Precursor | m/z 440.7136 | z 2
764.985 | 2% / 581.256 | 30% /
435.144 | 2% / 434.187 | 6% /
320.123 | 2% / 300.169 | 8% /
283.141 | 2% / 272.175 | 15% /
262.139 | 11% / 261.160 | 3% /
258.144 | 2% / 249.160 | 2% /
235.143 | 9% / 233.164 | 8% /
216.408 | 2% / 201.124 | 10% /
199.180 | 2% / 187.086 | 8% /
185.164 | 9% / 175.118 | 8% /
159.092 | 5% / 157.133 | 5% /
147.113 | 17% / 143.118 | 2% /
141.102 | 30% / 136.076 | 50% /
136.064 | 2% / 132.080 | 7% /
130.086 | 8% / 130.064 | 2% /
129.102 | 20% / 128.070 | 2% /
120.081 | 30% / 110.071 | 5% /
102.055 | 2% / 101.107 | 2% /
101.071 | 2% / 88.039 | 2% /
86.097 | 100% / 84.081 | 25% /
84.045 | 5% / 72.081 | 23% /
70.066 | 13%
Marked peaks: 147.113 -> y(1) +K, 262.139 -> y(2) +D, 434.187 -> y(4) +GD, 581.256 -> y(5) +F, 300.169 -> b(2) +LW, 129.102 -> y(1)-H2O, 130.086 -> y(1)-NH3, 272.175 -> a(2), 320.123 -> int FGD, 84.081 -> K-NH3 immonium, 86.097 -> L/I immonium, 88.039 -> D immonium, 101.107 -> K immonium, 120.081 -> F immonium, 159.092 -> W immonium
What it could be:
  LWFGDDK - highly likely
Mods: none
Error: -0.0 ppm
Share of listed intensity explained: 56%
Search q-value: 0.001
Protein: Nucleoside diphosphate kinase (A0A7M7GFR3)
Species: Nasonia vitripennis
Residues whose order the peaks leave open: L1-W2, G4-D5

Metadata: Species: Nasonia vitripennis. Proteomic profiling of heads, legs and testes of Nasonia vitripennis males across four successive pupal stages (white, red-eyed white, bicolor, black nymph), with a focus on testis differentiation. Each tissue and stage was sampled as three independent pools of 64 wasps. Enzymatic digestion was performed using trypsin. The instrument in this experiment was Q Exactive HF.